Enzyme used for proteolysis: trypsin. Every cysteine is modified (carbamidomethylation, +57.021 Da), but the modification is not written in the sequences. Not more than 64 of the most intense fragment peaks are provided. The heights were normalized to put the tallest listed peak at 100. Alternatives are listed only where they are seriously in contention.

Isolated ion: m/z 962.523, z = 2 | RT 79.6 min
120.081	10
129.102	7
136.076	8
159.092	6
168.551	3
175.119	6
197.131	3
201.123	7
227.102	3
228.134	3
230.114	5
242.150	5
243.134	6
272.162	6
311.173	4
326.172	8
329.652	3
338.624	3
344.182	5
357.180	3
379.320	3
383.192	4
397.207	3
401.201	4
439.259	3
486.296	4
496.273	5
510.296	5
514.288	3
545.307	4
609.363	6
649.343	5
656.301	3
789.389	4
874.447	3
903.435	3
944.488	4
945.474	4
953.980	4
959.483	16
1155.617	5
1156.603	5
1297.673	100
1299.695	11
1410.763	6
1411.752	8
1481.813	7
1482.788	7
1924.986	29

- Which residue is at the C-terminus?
  Residue: arginine (R).

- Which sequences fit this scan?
  1. LETVALPLQGLEDLAADR [0.99]

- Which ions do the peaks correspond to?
  1297.673 [y12]; 959.483 [y9]; 326.172 [b3-H2O]; 201.123 [internal-TV]; 1481.813 [y14]; 243.134 [b2]; 1410.763 [y13]; 175.119 [y1]; 609.363 [b6-H2O]; 272.162 [internal-TVA]; 242.150 [internal-LQ]; 496.273 [b5-H2O]; 344.182 [b3]; 649.343 [y12++]; 545.307 [y5]; 486.296 [a5]; 514.288 [b5]

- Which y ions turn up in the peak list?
  y1, y5, y9, y12, y13 and y14.

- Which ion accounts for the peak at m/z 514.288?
  Ion: b5. m/z: 514.288. Corresponds to the first 5 residues (LETVA), charge 1+.

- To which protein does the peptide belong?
  Microtubule-actin cross-linking factor 1, isoforms 1/2/3/4/5 (MACF1, Q9UPN3), residues 4772 to 4789.

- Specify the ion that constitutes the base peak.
  Assignment for m/z 1297.673: y12, i.e. the last 12 residues (PLQGLEDLAADR), charge 1+.